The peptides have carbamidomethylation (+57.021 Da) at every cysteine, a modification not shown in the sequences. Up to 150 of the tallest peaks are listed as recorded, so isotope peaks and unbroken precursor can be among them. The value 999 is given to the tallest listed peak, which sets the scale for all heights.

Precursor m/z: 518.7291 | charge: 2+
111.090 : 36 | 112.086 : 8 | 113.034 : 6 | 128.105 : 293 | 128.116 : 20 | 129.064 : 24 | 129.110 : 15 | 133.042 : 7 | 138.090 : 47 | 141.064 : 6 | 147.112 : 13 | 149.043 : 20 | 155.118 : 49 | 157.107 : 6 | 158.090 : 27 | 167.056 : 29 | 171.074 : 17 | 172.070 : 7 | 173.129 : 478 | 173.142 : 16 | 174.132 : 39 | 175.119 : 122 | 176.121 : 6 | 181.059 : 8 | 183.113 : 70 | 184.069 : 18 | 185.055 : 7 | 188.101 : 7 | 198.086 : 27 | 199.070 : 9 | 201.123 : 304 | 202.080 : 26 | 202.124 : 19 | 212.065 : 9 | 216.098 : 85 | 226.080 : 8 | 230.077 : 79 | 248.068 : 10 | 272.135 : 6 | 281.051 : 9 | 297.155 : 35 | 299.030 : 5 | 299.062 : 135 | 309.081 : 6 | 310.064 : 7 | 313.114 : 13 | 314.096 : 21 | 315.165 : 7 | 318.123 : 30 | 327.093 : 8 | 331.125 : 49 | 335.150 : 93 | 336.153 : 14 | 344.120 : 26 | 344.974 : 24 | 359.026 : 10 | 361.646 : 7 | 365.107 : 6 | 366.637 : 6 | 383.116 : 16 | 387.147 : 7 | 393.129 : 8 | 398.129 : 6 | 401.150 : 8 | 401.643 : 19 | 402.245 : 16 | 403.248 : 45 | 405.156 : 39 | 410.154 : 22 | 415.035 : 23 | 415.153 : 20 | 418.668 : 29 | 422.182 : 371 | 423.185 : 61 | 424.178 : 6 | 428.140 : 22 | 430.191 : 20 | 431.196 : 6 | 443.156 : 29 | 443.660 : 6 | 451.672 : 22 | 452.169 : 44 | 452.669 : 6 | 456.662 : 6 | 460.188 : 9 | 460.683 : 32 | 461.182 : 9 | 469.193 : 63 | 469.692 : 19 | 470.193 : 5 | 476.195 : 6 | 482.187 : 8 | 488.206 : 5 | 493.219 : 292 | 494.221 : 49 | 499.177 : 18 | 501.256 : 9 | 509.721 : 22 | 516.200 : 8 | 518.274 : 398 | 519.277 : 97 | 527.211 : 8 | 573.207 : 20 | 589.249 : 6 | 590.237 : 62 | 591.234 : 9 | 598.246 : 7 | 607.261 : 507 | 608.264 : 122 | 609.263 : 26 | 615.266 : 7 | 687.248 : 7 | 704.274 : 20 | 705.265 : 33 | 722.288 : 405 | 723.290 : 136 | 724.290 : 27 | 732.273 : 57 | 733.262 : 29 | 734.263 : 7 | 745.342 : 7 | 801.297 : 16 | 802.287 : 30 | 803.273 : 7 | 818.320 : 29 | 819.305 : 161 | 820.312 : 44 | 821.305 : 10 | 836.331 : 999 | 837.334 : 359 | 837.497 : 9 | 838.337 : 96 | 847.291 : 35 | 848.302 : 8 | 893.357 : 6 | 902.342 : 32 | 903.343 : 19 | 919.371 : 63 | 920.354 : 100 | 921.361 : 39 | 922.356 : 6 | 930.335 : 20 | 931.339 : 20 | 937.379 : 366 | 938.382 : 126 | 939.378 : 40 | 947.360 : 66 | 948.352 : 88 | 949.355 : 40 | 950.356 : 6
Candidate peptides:
* VTNDNASCR (confidence 99%)
Monoisotopic mass: 1035.4404 Da
Share of listed intensity explained: 74%
Bonds covered: 8 of 8
Species: Homo sapiens
Peak annotations: imm(R-17) = 112.086, imm(C(cam)) = 133.042, y1-18 = 157.107, y1-17 = 158.090, a2 = 173.129, a2 isotope = 174.132, y1 = 175.119, y1 isotope = 176.121, b2-18 = 183.113, TN-28 internal = 188.101, TN-18 internal = 198.086, b2 = 201.123, ND-28 internal = 202.080, b2 isotope = 202.124, TN internal = 216.098, ND internal = 230.077, SC internal = 248.068, b3-18 = 297.155, TND-18 internal = 313.114, b3 = 315.165, y2-17 = 318.123, TND internal = 331.125, y2 = 335.150, y2 isotope = 336.153, NDN internal = 344.120, y6^2 = 361.646, y3-17 = 405.156, y7-17^2 = 410.154, y7^2 = 418.668, y3 = 422.182, y3 isotope = 423.185, b4 = 430.191, b4 isotope = 431.196, y8-18^2 = 460.188, y8-17^2 = 460.683, y8-17^2 isotope = 461.182, y8^2 = 469.193, y8^2 isotope = 469.692, y8^2 2nd isotope = 470.193, y4-17 = 476.195, y4 = 493.219, y4 isotope = 494.221, parent-18^2 = 509.721, b5-17 = 527.211, y5-18 = 589.249, y5-17 = 590.237, b6-17 = 598.246, y5 = 607.261, y5 isotope = 608.264, y5 2nd isotope = 609.263, y6-18 = 704.274, y6-17 = 705.265, y6 = 722.288, y6 isotope = 723.290, y6 2nd isotope = 724.290, y7-18 = 818.320, y7-17 = 819.305, y7-17 isotope = 820.312, y7 = 836.331, y7 isotope = 837.334, y7 2nd isotope = 838.337, y8-18 = 919.371, y8-17 = 920.354, y8-17 isotope = 921.361, y8-17 2nd isotope = 922.356, y8 = 937.379, y8 isotope = 938.382, y8 2nd isotope = 939.378

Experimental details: Source species: Homo sapiens. The sample: material: cell line; strain: KURAMOCHI. Peptides were produced with trypsin as the protease. Fragmentation technique: HCD.